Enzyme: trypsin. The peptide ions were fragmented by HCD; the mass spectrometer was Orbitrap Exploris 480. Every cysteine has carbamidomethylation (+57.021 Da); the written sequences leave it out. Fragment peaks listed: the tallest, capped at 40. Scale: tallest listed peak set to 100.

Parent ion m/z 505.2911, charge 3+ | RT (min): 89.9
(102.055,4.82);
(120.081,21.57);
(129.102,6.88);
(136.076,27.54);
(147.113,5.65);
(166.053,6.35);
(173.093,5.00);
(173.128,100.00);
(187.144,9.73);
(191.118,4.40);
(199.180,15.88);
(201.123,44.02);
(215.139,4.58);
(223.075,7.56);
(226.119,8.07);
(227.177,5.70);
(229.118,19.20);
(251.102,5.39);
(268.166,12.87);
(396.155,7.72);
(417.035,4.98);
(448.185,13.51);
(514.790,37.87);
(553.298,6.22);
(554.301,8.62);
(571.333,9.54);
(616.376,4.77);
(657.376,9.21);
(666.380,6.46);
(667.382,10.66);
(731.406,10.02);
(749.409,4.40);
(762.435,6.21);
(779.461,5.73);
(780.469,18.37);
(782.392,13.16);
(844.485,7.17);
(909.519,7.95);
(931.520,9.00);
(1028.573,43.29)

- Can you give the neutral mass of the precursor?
  In daltons, 1512.851, from (m/z − 1.00728) × 3.

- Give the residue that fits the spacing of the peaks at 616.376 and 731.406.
  Gap: 115.030 | Match: aspartate (D) | Residue mass: 115.027

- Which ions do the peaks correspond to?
  147.113 y1 | 616.376 y5 | 731.406 y6 | 844.485 y7 | 931.520 y8 | 1028.573 y9 | 514.790 y9²⁺ | 571.333 y10²⁺ | 657.376 y12²⁺ | 201.123 b2 | 129.102 y1-H2O | 173.128 a2 | 173.093 AT internal | 187.144 TL-CO internal | 215.139 TL internal | 229.118 LD internal | 102.055 immonium E

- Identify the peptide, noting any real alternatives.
  1. SLATLPSLDELRAK: 0.99

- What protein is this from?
  Large ribosomal subunit protein uL10 (rplJ, Q1MIF1, Rhizobium johnstonii), residues 122 to 135 (shared; other genes: 1).

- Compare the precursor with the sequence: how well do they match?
  The theoretical value, m/z 505.2910, yields a relative error of +0.2 ppm.

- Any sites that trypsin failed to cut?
  Count: 1. Location: after R12.